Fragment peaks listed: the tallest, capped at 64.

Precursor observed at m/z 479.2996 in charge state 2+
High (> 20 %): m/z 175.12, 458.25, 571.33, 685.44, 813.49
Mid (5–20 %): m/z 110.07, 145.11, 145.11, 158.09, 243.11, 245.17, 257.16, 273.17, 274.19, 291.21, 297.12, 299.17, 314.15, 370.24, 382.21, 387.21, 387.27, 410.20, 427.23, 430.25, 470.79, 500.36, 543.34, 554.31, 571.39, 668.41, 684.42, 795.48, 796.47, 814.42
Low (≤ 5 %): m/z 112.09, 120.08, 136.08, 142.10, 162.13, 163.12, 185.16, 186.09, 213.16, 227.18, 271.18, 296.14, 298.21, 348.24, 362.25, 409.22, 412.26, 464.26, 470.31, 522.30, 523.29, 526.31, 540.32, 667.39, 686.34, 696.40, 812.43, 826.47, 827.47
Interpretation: (itraq4)-QNAILVR - 0.35 or (itraq4)-QNALIVR - 0.30 or (itraq4)-QNALLVR - 0.30
Measured neutral mass: 956.585 Da
Peak assignments, assuming the first:
112.09,imm(R-NH3)
145.11,cleaved tag
158.09,y1-NH3
175.12,y1
185.16,internal LV-CO
186.09,internal NA
213.16,internal LV
227.18,internal IL
245.17,a1
257.16,y2-NH3
273.17,b1
274.19,y2
298.21,internal AIL
299.17,internal NAI
370.24,y3-NH3
387.21,b2
387.27,y3
412.26,internal NAIL
430.25,a3
458.25,b3
470.79,p-NH3^2
500.36,y4
543.34,a4
554.31,b4-NH3
571.33,b4
571.39,y5
667.39,b5-NH3
668.41,y6-NH3
684.42,b5
685.44,y6

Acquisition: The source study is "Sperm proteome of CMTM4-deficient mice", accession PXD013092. The sample was sourced from Mus musculus. The sample: material: sperm; itraq mix: Cmtm4 knockout and wild type. Proteolysis was carried out with trypsin. These spectra were measured on Q Exactive.